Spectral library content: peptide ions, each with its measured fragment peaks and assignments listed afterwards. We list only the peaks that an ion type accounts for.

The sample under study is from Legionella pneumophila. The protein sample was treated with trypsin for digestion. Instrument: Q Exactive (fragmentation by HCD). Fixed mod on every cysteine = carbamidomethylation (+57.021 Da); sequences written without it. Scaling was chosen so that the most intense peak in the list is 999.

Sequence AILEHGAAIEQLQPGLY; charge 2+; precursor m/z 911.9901
101.0714 78 (immonium Q)
136.0758 66 (immonium Y)
143.1179 46 (GL-CO internal)
155.0815 354 (PG internal)
171.1128 97 (GL internal)
182.0812 78 (y1)
185.1285 45 (b2)
199.1805 88 (IL-CO internal)
227.1754 72 (IL internal)
242.1498 65 (QL internal)
258.1083 38 (EQ internal)
268.1654 483 (PGL internal)
295.1651 163 (y2)
352.1869 39 (y3)
449.2395 999 (y4)
564.3146 39 (b5)
567.3008 44 (b11^2)
692.3726 104 (b7)
763.4101 173 (b8)
876.4940 191 (b9)
1005.5362 141 (b10)
1133.5956 171 (b11)
1246.6787 171 (b12)
1374.7377 440 (b13)
Chance of being right: 99%

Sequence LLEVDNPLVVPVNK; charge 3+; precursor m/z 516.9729
102.0556 53 (immonium E)
129.1026 112 (y1-H2O)
199.1808 399 (a2)
227.1758 190 (b2)
261.1560 354 (y2)
296.1972 210 (VVP internal)
311.1716 99 (PVN internal)
356.2182 84 (b3)
439.2677 63 (y4-H2O)
457.2777 999 (y4)
556.3463 346 (y5)
570.3138 55 (b5)
655.4150 453 (y6)
667.3307 150 (b6-NH3)
684.3577 338 (b6)
768.4993 57 (y7)
781.4105 55 (b7)
865.5521 87 (y8)
Chance of being right: 99%

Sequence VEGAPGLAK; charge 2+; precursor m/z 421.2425
101.1078 24 (immonium K)
102.0554 128 (immonium E)
129.1023 366 (y1-H2O)
130.0864 34 (y1-NH3)
147.1128 63 (y1)
155.0815 58 (PG internal)
201.1233 929 (a2)
218.1498 135 (y2)
226.1187 34 (GAP internal)
229.1182 404 (b2)
242.1497 84 (GLA internal)
243.1582 81 (y5^2)
268.1654 112 (PGL internal)
283.1396 27 (GAPG internal)
286.1395 158 (b3)
331.2334 46 (y3)
339.2025 148 (APGL internal)
388.2551 63 (y4)
485.3082 902 (y5)
556.3453 59 (y6)
613.3668 999 (y7)
724.3990 134 (y8-H2O)
742.4094 411 (y8)
Chance of being right: 99%

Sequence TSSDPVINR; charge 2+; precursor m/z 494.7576
157.0611 31 (SS-H2O internal)
161.0924 352 (a2)
169.1339 39 (PV-CO internal)
171.0767 87 (b2-H2O)
175.0716 19 (SS internal)
175.1193 51 (y1)
185.0562 11 (SD-H2O internal)
185.0925 13 (DP-CO internal)
189.0874 296 (b2)
197.1289 31 (PV internal)
203.0667 23 (SD internal)
213.0873 24 (DP internal)
258.1089 53 (b3-H2O)
272.0880 32 (SSD-H2O internal)
272.1359 20 (y2-NH3)
289.1622 52 (y2)
290.0985 23 (SSD internal)
299.6876 153 (y5^2)
373.1359 39 (b4-H2O)
385.2198 13 (y3-NH3)
391.1465 47 (b4)
391.7120 13 (y7-H2O^2)
402.2465 105 (y3)
501.3151 74 (y4)
581.3416 36 (y5-NH3)
598.3683 999 (y5)
713.3957 103 (y6)
800.4279 246 (y7)
869.4492 11 (y8-H2O)
887.4601 51 (y8)
Chance of being right: 99%

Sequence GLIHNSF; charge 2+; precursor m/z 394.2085
110.0716 227 (immonium H)
120.0809 582 (immonium F)
143.1179 999 (a2)
166.0862 343 (y1)
171.1127 135 (b2)
199.1805 73 (LI-CO internal)
202.0821 50 (NS internal)
223.1552 55 (IH-CO internal)
227.1751 24 (LI internal)
251.1501 416 (IH internal)
252.1091 108 (HN internal)
253.1183 51 (y2)
339.1412 42 (HNS internal)
349.1501 28 (y3-H2O)
365.1930 126 (IHN internal)
367.1613 28 (y3)
421.2554 38 (b4)
452.2249 90 (IHNS internal)
486.2098 36 (y4-H2O)
487.1937 58 (y4-NH3)
504.2197 124 (y4)
535.2980 41 (b5)
599.2929 46 (y5-H2O)
600.2751 47 (y5-NH3)
617.3041 165 (y5)
622.3305 59 (b6)
Chance of being right: 98%